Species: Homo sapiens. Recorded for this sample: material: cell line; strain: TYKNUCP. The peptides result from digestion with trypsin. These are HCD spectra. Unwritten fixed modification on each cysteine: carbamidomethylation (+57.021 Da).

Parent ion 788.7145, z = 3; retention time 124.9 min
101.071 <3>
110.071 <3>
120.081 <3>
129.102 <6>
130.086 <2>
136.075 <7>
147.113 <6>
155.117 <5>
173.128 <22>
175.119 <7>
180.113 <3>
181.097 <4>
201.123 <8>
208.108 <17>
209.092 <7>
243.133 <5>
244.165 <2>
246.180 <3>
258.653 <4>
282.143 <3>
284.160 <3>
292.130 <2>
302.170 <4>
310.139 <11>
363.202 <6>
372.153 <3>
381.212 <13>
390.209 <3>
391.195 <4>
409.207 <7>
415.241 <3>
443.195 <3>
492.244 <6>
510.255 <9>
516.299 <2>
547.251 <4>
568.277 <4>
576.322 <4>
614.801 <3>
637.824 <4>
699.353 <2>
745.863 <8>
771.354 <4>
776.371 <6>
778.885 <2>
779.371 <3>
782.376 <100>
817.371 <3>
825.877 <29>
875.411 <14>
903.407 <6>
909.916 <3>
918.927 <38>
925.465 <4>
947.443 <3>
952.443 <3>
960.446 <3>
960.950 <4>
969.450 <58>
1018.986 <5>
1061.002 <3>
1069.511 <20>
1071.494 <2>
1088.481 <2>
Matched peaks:
175.119,y1 +R
516.299,y4 +GQR
258.653,y4++
637.824,y11++
745.863,y13++ +SE
825.877,y14++ +C
875.411,y15++ +V
918.927,y16++ +S
969.450,y17++ +T
1018.986,y18++ +V
1069.511,y19++ +T
960.446,b9
699.353,y6-NH3
817.371,y14-NH3++
909.916,y16-H2O++
1061.002,y19-NH3++
208.108,b2-H2O
209.092,b2-NH3
310.139,b3-NH3
409.207,b4-NH3
510.255,b5-NH3
101.071,a1
782.376,prec-H2O+++
173.128,int TV-CO
201.123,int TV
243.133,int EL
284.160,int TVT-H2O
302.170,int TVT
Putative IDs:
- QPTVTSVCSETSQELAEGQRR selected as M+1 | 90%
Modifications: only the fixed ones | Molecular formula: C94H159N31O38S | Theoretical neutral mass: 2362.1183 Da | Bonds covered: 11 of 20 | Protein match: PDZ and LIM domain protein 5 (PDLIM5, Q96HC4) | Taxon: Homo sapiens | Residues the ladder does not order: Q1-P2, T11-E17, G18-R20